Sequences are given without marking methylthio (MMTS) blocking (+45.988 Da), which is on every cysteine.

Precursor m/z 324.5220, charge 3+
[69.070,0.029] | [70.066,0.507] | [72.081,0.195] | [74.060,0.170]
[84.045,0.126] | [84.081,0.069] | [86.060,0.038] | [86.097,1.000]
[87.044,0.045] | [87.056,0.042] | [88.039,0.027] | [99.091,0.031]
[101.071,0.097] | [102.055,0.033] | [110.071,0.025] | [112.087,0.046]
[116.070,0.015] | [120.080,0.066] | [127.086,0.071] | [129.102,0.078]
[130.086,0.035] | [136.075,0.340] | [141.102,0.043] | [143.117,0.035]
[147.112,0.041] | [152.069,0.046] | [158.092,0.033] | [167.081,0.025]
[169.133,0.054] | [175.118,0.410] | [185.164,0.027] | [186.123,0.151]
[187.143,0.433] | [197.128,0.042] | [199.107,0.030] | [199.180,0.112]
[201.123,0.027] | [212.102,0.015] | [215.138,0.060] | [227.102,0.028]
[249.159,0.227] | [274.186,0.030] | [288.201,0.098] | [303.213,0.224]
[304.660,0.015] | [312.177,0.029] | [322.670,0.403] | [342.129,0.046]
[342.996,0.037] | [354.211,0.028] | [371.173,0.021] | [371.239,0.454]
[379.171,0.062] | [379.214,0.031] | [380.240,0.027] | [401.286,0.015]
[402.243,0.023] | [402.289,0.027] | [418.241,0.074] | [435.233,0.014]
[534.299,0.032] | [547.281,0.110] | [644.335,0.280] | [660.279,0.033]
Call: TLIPEDKR (confidence 99%)
Modifications: none
Elemental formula: C42H74N12O14
Monoisotopic mass: 970.5447 Da
Precursor mass error: -0.6 ppm
Intensity explained: 59%
Bond coverage: 6 of 7
Protein: Large ribosomal subunit protein uL15 (RPL28, P02406)
Residues whose order the peaks leave open: T1-L2
What each peak is: [(175.118, "y1"), (303.213, "y2"), (418.241, "y3"), (547.281, "y4"), (644.335, "y5"), (322.670, "y5(2+)"), (379.214, "y6(2+)"), (215.138, "b2"), (158.092, "y1-NH3"), (197.128, "b2-H2O"), (74.060, "a1"), (187.143, "a2"), (199.107, "internal PE-CO"), (227.102, "internal PE"), (342.129, "internal PED"), (70.066, "imm. P"), (84.045, "imm. E-H2O"), (84.081, "imm. K-NH3"), (86.097, "imm. L/I"), (88.039, "imm. D"), (102.055, "imm. E"), (112.087, "imm. R-NH3")]

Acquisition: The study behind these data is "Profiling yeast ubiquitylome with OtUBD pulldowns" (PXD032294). The sample derives from Saccharomyces cerevisiae. Digestion protease: trypsin. Acquired on Q Exactive.